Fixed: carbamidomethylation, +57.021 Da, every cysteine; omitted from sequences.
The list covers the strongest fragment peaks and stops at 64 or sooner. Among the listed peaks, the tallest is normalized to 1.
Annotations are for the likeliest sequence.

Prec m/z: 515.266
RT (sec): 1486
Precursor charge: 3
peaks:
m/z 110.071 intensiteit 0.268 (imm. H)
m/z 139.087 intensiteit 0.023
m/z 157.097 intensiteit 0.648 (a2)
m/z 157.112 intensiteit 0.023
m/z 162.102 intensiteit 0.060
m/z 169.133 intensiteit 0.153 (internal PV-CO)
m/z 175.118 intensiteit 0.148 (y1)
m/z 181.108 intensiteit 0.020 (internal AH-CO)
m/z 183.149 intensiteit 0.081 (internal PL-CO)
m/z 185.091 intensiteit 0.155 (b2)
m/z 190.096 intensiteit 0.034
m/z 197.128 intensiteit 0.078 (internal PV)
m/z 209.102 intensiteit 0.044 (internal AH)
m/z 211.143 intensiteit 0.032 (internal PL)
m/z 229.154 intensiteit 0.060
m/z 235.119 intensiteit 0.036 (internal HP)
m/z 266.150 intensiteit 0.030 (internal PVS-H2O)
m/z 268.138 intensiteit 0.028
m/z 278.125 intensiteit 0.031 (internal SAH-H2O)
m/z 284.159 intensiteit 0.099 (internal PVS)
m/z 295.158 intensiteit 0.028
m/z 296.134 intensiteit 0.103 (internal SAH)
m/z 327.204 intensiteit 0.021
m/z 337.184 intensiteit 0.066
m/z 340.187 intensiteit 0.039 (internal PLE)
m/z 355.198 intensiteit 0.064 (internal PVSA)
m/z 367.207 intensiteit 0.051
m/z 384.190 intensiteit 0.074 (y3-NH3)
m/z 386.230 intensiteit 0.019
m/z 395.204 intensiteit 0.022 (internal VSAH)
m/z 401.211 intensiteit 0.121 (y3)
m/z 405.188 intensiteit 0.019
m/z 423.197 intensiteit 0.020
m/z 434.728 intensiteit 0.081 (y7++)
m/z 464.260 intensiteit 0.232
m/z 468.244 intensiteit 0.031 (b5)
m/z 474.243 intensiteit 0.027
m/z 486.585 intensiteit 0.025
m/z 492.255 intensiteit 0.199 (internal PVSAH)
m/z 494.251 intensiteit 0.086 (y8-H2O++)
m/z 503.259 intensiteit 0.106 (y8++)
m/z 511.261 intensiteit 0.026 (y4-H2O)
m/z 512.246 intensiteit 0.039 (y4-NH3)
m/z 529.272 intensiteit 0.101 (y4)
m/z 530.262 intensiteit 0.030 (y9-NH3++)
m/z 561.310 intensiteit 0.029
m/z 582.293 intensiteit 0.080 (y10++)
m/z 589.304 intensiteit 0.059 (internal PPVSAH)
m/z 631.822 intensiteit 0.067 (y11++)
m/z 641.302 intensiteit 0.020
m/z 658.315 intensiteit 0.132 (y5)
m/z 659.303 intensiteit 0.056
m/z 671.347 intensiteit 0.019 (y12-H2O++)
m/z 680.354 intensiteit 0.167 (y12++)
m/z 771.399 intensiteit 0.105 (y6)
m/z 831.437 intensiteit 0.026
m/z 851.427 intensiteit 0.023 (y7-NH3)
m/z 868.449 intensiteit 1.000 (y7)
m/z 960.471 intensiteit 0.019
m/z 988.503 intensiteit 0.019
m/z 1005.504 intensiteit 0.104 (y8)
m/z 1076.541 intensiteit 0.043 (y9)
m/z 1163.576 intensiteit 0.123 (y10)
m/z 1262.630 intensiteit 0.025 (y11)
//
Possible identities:
  SPPVSAHPLEQPER, probability 99%
Mods: none
Formula: C67H106N20O22
Intensity explained: 84%
Backbone bonds with an ion: 11 of 13
Neutral mass: 1542.776 Da
Order taken from the database: S1-P2, P12-E13

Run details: Conditions of this sample: run type: standard. Method used for fragmentation: HCD. The sample consists of synthetic peptides.